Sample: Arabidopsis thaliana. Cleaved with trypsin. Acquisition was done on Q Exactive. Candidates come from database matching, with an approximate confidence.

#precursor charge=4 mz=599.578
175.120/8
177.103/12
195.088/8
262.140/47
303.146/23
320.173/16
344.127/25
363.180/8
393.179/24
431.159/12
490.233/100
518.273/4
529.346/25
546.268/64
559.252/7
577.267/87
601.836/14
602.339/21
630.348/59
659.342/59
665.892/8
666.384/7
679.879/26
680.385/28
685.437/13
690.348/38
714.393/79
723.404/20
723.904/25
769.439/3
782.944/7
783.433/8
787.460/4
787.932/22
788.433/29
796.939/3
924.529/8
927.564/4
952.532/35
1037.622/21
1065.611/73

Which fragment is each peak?
262.140 y2 +DK
393.179 y3 +M
490.233 y4 +P
577.267 y5 +S
690.348 y6 +I
320.173 b2 +YR
546.268 b4 +PE
659.342 b5 +L
952.532 b8 +PPV
1065.611 b9 +L
601.836 b10^2+ +H
630.348 b11^2+ +G
679.879 b12^2+ +V
723.404 b13^2+ +S
796.939 b14^2+ +F
559.252 y5-18
303.146 b2-17
714.393 b13-18^2+
787.932 b14-18^2+
518.273 a4
924.529 a8
1037.622 a9
195.088 int. HG
344.127 int. PMD
431.159 int. SPMD
680.385 b12^2+ isotope
723.904 b13^2+ isotope
788.433 b14-18^2+ isotope

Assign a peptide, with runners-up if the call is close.
* YRPELPPVLHGVSFLISPMDK (99%)

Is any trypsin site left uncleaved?
Zero missed sites.

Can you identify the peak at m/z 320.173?
The peak at m/z 320.173 is b2: the first 2 residues (YR), charge 1+.